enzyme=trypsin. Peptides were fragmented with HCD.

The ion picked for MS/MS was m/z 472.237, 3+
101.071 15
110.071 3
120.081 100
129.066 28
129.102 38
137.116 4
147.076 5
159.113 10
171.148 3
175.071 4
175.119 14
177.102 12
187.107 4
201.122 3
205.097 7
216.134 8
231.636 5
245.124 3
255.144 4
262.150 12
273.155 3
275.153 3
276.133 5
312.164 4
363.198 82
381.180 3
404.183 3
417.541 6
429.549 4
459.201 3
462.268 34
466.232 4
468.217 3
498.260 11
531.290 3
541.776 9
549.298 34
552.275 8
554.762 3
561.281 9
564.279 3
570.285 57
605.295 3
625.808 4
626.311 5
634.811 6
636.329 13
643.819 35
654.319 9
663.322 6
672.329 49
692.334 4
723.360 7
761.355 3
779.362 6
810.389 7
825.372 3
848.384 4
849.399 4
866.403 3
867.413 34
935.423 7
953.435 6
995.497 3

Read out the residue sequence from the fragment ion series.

Precursor: m/z 472.237; charge: 3+; neutral mass: 1413.689 Da.

Take water plus a proton (19.018) as the start and read the y series from the C-terminus:
y1 175.119: +156.101 = R
y2 262.150: +87.031 = S
y3 363.198: +101.048 = T
y4 462.268: +99.070 = V
y5 549.298: +87.030 = S
y6 636.329: +87.031 = S
y7 723.360: +87.031 = S
y8 810.389: +87.029 = S
y9 867.413: +57.024 = G
Last y -> MH+ (whole peptide): 547.28 = unidentified residues

b ladder, read from the N-terminal end, beginning with a proton (1.007):
b? 129.066: +128.059 = a gap consistent with Q, or A + G
b? 276.133: +147.067 = F
b? 605.295: +329.162 = unidentified residues
b? 692.334: +87.039 = S
b? 779.362: +87.028 = S
b? 866.403: +87.041 = S
b? 953.435: +87.032 = S

Given the precursor mass, the b ion at 276.133 and the y ion at 867.413 break bonds that are 272.16 apart: unidentified residues

Reading, N- to C-terminus: <128.059>F<272.16>GSSSSVTSR (unresolved stretches are given as masses).

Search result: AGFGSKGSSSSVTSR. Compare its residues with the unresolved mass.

128.059: AG, 128.059 by calculation
272.16: GSK, 272.148 by calculation
The whole peptide comes to 1413.685 Da, against 1413.689 measured.

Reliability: 99%
Assigned peaks:
101.07  a_2
120.08  imm(F)
129.07  b_2
147.08  internal SS-CO
159.11  internal SV-CO
175.07  internal SS
175.12  y_1
177.10  internal GF-CO
187.11  internal SV
201.12  internal VT
205.10  internal GF
216.13  internal SK
231.64  y_4 2+
245.12  y_2-NH3
255.14  internal GSK-H2O
262.15  y_2
273.16  internal GSK
275.15  y_5 2+
276.13  b_3
363.20  y_3
381.18  b_9-H2O 2+
429.55  y_13 3+
462.27  y_4
466.23  precursor-H2O 3+
468.22  b_11-H2O 2+
498.26  y_10 2+
531.29  y_5-H2O
541.78  y_11 2+
549.30  y_5
561.28  y_12-H2O 2+
570.29  y_12 2+
605.30  b_7
634.81  y_13-H2O 2+
636.33  y_6
643.82  y_13 2+
663.32  y_14-H2O 2+
672.33  y_14 2+
692.33  b_8
723.36  y_7
761.36  b_9-H2O
779.36  b_9
810.39  y_8
848.38  b_10-H2O
849.40  y_9-H2O
866.40  b_10
867.41  y_9
935.42  b_11-H2O
953.44  b_11